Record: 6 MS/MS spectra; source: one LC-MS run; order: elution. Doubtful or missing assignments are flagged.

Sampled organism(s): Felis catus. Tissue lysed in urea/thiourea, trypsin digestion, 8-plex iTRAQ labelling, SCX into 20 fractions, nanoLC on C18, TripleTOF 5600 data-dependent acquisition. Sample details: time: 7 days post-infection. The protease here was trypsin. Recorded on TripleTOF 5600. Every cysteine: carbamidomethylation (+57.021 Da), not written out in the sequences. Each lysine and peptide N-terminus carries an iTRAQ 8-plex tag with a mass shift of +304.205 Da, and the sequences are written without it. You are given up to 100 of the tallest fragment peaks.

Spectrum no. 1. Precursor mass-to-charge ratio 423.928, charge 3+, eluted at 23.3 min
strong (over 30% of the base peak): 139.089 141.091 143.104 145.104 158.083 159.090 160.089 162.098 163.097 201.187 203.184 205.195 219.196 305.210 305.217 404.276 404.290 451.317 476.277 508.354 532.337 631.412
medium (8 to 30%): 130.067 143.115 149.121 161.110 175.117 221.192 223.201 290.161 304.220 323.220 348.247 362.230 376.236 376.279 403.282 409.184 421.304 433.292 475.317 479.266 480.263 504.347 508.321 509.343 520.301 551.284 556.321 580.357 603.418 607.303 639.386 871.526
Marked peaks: none made
Best candidate: no reliable match

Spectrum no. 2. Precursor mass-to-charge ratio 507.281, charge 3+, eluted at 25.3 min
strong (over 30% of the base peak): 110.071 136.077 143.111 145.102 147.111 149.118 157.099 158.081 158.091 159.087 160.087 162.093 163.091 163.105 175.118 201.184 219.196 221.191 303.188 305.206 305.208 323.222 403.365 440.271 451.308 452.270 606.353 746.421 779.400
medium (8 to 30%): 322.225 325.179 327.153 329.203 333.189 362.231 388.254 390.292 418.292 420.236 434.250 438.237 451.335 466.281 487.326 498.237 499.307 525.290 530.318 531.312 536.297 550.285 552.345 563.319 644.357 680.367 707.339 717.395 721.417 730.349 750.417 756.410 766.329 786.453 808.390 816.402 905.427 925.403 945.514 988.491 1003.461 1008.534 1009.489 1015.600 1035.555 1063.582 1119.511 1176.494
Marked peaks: none made
Best candidate: no peptide assigned

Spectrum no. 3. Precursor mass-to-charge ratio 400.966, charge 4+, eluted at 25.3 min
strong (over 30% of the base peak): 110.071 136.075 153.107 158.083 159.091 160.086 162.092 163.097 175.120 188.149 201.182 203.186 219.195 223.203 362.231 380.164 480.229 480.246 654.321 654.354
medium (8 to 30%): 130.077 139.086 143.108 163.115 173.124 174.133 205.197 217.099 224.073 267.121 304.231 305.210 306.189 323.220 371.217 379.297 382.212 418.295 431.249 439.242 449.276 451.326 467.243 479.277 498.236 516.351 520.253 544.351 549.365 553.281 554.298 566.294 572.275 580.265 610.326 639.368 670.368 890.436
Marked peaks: none made
Best candidate: unassigned

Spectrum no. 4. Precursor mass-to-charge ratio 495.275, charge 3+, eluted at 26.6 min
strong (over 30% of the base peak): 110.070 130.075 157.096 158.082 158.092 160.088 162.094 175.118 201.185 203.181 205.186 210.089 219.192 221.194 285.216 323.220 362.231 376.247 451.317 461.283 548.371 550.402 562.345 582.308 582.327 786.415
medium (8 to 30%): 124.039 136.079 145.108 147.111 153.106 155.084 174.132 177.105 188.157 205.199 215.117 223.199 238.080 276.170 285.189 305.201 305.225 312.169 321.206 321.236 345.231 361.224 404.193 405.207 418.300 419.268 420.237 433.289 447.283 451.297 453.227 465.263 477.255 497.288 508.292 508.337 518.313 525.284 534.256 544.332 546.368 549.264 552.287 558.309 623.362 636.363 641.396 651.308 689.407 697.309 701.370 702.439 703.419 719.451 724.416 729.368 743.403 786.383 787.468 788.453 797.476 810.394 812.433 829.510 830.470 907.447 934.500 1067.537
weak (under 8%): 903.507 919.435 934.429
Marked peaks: none made
Best candidate: no confident match

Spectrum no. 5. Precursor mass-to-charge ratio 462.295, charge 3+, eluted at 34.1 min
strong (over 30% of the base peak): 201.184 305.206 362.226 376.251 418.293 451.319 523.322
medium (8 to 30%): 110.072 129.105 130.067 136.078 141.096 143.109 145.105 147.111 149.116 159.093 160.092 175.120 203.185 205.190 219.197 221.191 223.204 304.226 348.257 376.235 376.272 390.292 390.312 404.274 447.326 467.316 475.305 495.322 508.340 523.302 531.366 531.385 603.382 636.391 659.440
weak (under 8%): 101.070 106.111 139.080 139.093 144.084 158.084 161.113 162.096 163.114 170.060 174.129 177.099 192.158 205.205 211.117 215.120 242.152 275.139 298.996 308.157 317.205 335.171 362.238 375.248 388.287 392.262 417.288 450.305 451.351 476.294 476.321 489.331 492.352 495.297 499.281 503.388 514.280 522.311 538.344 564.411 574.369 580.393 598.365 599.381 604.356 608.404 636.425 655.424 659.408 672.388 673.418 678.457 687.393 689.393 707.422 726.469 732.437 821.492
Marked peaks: 451.319 y1 +K | 564.411 y2 +L | 678.457 y3 +N | 375.248 y4++ +A | 376.251 b1 +A | 523.322 b2 +F | 636.391 b3 +I | 821.492 b5 +AN | 348.257 a1 | 495.322 a2 | 608.404 a3
Best candidate: AFIANLK (0.75)

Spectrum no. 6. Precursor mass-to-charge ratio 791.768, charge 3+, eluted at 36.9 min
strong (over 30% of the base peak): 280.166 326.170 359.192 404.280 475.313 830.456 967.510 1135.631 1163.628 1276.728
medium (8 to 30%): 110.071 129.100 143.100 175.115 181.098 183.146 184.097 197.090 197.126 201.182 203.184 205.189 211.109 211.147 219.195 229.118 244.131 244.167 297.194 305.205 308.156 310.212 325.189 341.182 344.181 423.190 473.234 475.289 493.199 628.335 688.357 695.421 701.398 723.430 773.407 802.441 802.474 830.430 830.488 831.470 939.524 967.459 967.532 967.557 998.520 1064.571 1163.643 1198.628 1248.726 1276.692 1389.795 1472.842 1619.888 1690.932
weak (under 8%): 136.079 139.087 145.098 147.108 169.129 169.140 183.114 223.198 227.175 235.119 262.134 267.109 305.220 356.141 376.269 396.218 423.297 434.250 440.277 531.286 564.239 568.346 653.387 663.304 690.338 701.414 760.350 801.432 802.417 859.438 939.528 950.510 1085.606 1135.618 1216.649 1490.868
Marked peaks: none made
Best candidate: no confident match